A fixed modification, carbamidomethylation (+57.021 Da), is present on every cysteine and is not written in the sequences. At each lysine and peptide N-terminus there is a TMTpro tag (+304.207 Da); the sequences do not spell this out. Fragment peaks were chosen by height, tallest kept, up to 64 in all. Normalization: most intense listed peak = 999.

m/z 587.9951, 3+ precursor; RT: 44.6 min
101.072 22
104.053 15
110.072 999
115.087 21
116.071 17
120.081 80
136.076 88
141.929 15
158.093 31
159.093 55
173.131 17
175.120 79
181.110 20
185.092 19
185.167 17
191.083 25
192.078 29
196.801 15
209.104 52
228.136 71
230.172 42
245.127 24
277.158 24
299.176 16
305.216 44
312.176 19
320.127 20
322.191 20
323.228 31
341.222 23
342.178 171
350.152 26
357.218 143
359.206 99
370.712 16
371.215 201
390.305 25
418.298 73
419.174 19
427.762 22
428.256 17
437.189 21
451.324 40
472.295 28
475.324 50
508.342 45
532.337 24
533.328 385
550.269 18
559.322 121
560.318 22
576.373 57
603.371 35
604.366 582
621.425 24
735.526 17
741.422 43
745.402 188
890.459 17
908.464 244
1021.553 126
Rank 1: LDAHLYWSIPSR (confidence 99%)
Mods: only the fixed ones | Error: +5.7 ppm | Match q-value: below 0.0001 | Protein's organism: Mus musculus
Interpreted peaks: 110.07 imm(H), 136.08 imm(Y), 158.09 y1-NH3+, 159.09 imm(W), 175.12 y1+, 181.11 AH-CO internal, 185.09 PS internal, 209.10 AH internal, 228.14 y4-NH3++, 245.13 y2-NH3+, 277.16 LY internal, 305.22 cleaved tag, 322.19 AHL internal, 342.18 y3-NH3+, 350.15 YW internal, 359.21 y3+, 371.22 b4++, 390.31 a1+, 418.30 b1+, 427.76 b5++, 472.30 y4+, 533.33 b2+, 550.27 LYWS internal, 559.32 y5+, 576.37 a3+, 604.37 b3+, 741.42 b4+, 745.40 y6+, 890.46 y7-H2O+, 908.46 y7+, 1021.55 y8+

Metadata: Organism of origin: Mus musculus. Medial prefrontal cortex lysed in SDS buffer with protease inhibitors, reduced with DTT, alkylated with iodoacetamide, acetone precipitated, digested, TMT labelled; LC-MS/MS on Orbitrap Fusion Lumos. The sample: material: medial prefrontal cortex. The protein sample was treated with trypsin for digestion. Spectrometer: Orbitrap Fusion Lumos.